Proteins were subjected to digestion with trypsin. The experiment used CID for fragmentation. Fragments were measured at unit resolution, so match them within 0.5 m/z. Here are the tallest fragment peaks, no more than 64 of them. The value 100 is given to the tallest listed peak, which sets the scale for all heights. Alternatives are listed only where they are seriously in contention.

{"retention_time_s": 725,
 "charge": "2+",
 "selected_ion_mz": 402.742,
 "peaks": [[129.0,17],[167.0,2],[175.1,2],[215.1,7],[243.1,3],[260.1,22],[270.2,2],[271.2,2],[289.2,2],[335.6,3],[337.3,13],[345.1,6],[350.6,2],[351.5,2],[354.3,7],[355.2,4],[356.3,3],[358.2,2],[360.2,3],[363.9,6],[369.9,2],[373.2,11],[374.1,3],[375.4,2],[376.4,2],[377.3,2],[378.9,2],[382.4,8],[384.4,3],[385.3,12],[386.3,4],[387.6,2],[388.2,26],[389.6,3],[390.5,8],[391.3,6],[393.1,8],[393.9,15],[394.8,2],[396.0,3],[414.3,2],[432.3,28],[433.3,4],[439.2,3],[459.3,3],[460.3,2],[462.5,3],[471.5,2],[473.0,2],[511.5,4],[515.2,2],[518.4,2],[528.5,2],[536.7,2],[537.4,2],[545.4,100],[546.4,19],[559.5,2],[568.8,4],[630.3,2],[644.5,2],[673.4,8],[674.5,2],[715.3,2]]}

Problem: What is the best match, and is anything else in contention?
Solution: MKLSAVR (0.99)

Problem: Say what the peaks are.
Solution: 175.1 y1, 243.1 b2-NH3, 260.1 b2, 337.3 y6++, 373.2 b3, 374.1 b3 isotope, 393.9 prec-H2O++, 432.3 y4, 433.3 y4 isotope, 545.4 y5, 546.4 y5 isotope, 630.3 b6, 673.4 y6, 674.5 y6 isotope

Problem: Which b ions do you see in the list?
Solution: b2, b3 and b6.

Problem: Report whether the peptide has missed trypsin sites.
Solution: No cut occurred after K2, so the count is 1.

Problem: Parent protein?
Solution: Amidophosphoribosyltransferase (purF, P00497), residues 338 to 344.